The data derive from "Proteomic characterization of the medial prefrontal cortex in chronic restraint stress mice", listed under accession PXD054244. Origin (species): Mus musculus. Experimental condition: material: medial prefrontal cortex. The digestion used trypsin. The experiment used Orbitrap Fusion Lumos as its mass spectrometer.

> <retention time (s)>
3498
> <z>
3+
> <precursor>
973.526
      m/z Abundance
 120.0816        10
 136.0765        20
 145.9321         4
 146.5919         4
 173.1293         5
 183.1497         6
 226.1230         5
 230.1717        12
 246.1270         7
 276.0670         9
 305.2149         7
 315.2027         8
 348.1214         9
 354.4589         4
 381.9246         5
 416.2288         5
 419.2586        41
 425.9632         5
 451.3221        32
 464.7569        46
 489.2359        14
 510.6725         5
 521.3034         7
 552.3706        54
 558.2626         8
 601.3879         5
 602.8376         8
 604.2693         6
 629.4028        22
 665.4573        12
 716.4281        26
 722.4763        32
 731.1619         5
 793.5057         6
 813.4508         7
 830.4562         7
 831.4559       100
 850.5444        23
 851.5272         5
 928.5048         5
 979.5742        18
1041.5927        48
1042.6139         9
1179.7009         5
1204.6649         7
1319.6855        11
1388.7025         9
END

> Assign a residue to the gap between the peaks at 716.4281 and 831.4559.
The interval measures 115.0278 and matches aspartate (D), residue mass 115.0269.

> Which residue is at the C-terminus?
Lysine, symbol K.

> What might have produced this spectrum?
[TMTpro]-NPLSDPLYDC[Carbamidomethyl]IFTVEGAGLTK[TMTpro] 99%

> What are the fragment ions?
451.3221 is y1; 552.3706 is y2; 665.4573 is y3; 722.4763 is y4; 793.5057 is y5; 850.5444 is y6; 979.5742 is y7; 1179.7009 is y9; 419.2586 is b1; 629.4028 is b3; 716.4281 is b4; 831.4559 is b5; 928.5048 is b6; 1041.5927 is b7; 1204.6649 is b8; 1319.6855 is b9; 813.4508 is b5-18; 276.0670 is internal-DC[Carbamidomethyl]; 489.2359 is internal-DPLY; 120.0816 is imm. F; 136.0765 is imm. Y; 305.2149 is tag ion

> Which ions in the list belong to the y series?
y1, y2, y3, y4, y5, y6, y7 and y9.

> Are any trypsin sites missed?
No.